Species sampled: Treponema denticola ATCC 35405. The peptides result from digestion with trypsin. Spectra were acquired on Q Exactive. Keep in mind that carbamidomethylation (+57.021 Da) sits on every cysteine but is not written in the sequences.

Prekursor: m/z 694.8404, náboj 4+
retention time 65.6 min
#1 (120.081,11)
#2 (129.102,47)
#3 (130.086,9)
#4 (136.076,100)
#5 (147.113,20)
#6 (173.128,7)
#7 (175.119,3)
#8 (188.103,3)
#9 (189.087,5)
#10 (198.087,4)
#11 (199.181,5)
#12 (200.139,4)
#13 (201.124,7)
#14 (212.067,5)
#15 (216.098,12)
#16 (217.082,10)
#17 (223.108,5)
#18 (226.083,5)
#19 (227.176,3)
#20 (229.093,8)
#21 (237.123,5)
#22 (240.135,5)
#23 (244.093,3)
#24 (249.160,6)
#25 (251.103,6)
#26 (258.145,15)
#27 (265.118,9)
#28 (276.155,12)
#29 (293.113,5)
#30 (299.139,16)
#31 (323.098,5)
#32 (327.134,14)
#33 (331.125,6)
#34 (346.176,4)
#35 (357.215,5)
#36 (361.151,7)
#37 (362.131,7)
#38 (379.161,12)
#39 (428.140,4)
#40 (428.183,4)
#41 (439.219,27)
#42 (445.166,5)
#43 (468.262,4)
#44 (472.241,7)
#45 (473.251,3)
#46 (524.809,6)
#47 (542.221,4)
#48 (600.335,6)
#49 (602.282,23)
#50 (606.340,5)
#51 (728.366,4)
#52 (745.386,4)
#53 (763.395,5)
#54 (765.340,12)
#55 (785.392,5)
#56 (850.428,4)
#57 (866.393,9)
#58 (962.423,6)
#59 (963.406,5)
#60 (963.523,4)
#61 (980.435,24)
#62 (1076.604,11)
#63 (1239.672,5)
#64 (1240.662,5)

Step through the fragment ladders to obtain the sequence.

Neutral mass 2775.332 Da (precursor m/z 694.8404, 4+).

Start at 19.018 (water plus a proton) and follow the y series from the C-terminus:
y1 147.113: +128.095 = K
y2 276.155: +129.042 = E
y3 439.219: +163.064 = Y
y4 602.282: +163.063 = Y
y5 765.340: +163.058 = Y
y6 866.393: +101.053 = T
y7 980.435: +114.042 = N
Remainder from the last y ion to MH+: 1795.90 = an unread stretch

b-ion series, N-terminus onward, starting at 1.007 (a proton):
b? 357.215: +356.208 = an unread stretch
b? 472.241: +115.026 = D
b? 600.335: +128.094 = K
b? 763.395: +163.060 = Y
b? 850.428: +87.033 = S
b? 963.523: +113.095 = L/I
b? 1076.604: +113.081 = L/I
b? 1239.672: +163.068 = Y

Across the two ladders, b 1239.672 to the complement of y 980.435: 557.24 = an unread stretch

Putting the steps together: [gap 356.208]DKYSLLY[gap 557.24]NTYYYEK. This is not a full sequence. Mass does not tell L from I, so L stands for either.

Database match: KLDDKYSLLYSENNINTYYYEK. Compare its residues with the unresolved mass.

The gap of 356.208 is KLD, calculated 356.206.
The gap of 557.24 is SENNI, calculated 557.245.
Calculated mass 2775.328 Da; observed 2775.332 Da.

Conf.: secure
Interpreted peaks: y1-18 = 129.102, y1-17 = 130.086, imm Y = 136.076, y1 = 147.113, SL-28 internal = 173.128, NT-28 internal = 188.103, SE-28 internal = 189.087, NT-18 internal = 198.087, LL-28 internal = 199.181, SL internal = 201.124, NT internal = 216.098, SE internal = 217.082, YS-28 internal = 223.108, EN-18 internal = 226.083, LL internal = 227.176, NN internal = 229.093, TY-28 internal = 237.123, EN internal = 244.093, YS internal = 251.103, y2-18 = 258.145, TY internal = 265.118, y2 = 276.155, YE internal = 293.113, YY-28 internal = 299.139, YY internal = 327.134, SEN internal = 331.125, b3 = 357.215, NTY-18 internal = 361.151, NTY internal = 379.161, TYY internal = 428.183, y3 = 439.219, SENN internal = 445.166, b4 = 472.241, b8-18(2+) = 473.251, NTYY internal = 542.221, b5 = 600.335, y4 = 602.282, b12(2+) = 728.366, b6-18 = 745.386, b6 = 763.395, y5 = 765.340, b13(2+) = 785.392, b7 = 850.428, y6 = 866.393, y7-18 = 962.423, y7-17 = 963.406, b8 = 963.523, y7 = 980.435, b9 = 1076.604, b10 = 1239.672